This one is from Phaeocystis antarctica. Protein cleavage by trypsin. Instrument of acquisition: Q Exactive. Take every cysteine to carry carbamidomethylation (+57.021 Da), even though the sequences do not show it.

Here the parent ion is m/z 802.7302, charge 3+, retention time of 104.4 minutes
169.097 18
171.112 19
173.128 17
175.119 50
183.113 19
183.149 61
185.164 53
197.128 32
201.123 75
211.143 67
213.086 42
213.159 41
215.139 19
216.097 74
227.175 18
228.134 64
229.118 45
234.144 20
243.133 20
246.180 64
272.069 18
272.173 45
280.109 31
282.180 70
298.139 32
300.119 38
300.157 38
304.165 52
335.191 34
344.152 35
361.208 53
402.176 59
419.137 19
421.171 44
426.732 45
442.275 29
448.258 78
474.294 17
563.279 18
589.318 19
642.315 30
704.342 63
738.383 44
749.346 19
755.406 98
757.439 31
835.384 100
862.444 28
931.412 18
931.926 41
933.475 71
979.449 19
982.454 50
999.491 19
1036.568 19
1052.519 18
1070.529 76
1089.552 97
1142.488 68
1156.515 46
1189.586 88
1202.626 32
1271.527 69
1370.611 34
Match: VLSANAQAPIAVECFMDDIDVK (prob. 0.99)
Modified residues: only the fixed ones | Molecular formula: C104H168N26O35S2 | Calculated mass: 2405.1607 Da | Mass error: +3.4 ppm | Matched intensity: 32% | Order taken from the database: V1-L2, S3-A8, P9-A11, V21-K22
Annotated peaks:
169.097 18 unknown
171.112 19 unknown
173.128 17 unknown
175.119 50 unknown
183.113 19 unknown
183.149 61 unknown
185.164 53 a2
197.128 32 unknown
201.123 75 unknown
211.143 67 unknown
213.086 42 unknown
213.159 41 b2
215.139 19 unknown
216.097 74 unknown
227.175 18 unknown
228.134 64 unknown
229.118 45 unknown
234.144 20 unknown
243.133 20 unknown
246.180 64 y2
272.069 18 unknown
272.173 45 unknown
280.109 31 unknown
282.180 70 b3-H2O
298.139 32 unknown
300.119 38 unknown
300.157 38 int(AVE)
304.165 52 unknown
335.191 34 unknown
344.152 35 unknown
361.208 53 y3
402.176 59 unknown
419.137 19 unknown
421.171 44 unknown
426.732 45 unknown
442.275 29 unknown
448.258 78 unknown
474.294 17 y4
563.279 18 unknown
589.318 19 y5
642.315 30 unknown
704.342 63 y6
738.383 44 b8-NH3
749.346 19 unknown
755.406 98 b8
757.439 31 unknown
835.384 100 y7
862.444 28 unknown
931.412 18 unknown
931.926 41 unknown
933.475 71 unknown
979.449 19 unknown
982.454 50 y8
999.491 19 unknown
1036.568 19 b11
1052.519 18 unknown
1070.529 76 unknown
1089.552 97 unknown
1142.488 68 y9
1156.515 46 unknown
1189.586 88 unknown
1202.626 32 unknown
1271.527 69 y10
1370.611 34 y11